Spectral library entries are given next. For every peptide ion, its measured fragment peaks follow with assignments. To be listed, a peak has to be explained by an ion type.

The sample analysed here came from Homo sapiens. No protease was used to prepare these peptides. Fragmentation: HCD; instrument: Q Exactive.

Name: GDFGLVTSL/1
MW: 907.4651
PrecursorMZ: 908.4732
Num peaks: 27
72.081 15 V immonium
86.097 37 L/I immonium
120.081 22 F immonium
132.102 5 y1
201.124 20 y2-H2O
219.134 22 y2
270.180 9 internal GLV
318.181 48 internal FGL
320.124 12 b3
320.181 11 y3
359.135 14 b4-H2O
371.229 7 internal GLVT
377.146 34 b4
401.243 8 y4-H2O
417.250 22 internal FGLV
419.251 9 y4
462.235 53 a5
472.220 15 b5-H2O
490.230 100 b5
561.304 35 a6
571.282 13 b6-H2O
589.298 56 b6
662.350 9 a7
672.335 14 b7-H2O
690.344 20 b7
759.363 8 b8-H2O
777.377 6 b8
Confidence: near certain